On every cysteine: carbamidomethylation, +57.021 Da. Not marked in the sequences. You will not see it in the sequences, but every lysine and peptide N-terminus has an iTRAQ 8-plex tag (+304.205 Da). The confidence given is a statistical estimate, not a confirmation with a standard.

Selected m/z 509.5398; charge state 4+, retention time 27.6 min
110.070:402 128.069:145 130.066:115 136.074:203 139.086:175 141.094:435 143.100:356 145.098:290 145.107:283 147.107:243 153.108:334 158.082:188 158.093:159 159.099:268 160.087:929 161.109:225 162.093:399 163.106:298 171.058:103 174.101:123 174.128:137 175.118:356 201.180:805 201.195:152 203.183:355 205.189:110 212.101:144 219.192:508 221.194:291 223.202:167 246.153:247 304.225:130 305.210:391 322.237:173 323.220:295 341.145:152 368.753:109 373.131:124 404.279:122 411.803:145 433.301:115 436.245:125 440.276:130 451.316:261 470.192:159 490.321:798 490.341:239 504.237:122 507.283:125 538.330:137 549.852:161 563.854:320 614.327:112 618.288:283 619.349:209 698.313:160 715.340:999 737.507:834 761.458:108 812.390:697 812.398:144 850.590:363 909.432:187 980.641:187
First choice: KIEFPPPNEEAR - 99%
PTMs: only the fixed ones
Formula: C78[13C]14H147N23[15N]2O26
Matched intensity: 35%
Backbone bonds with an ion: 10 of 11
Protein: 26S proteasome regulatory subunit 8 (Psmc5, P62196)
Residues: 314-325
Matched peaks:
m/z 175.118: y1 +R
m/z 246.153: y2 +A
m/z 504.237: y4 +EE
m/z 618.288: y5 +N
m/z 715.340: y6 +P
m/z 812.390: y7 +P
m/z 909.432: y8 +P
m/z 737.507: b1 +K
m/z 850.590: b2 +I
m/z 490.321: b3(2+) +E
m/z 563.854: b4(2+) +F
m/z 158.093: y1-NH3
m/z 698.313: y6-NH3
m/z 341.145: int. PNE
m/z 373.131: int. NEE
m/z 305.210: whole tag

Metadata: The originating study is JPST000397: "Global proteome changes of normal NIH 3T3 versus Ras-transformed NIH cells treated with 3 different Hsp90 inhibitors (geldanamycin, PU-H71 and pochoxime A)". This sample is of Mus musculus origin. The sample: material: cultured fibroblast cells; time: 24 h treatment; medium: DMEM with 10% fetal bovine serum; mixed in run: normal NIH-3T3 and Ras-transformed NIH-3T3 cells treated with vehicle (DMSO), geldanamycin, PU-H71 or pochoxime A. The protease used was trypsin. Note that the instrument was TripleTOF 5600.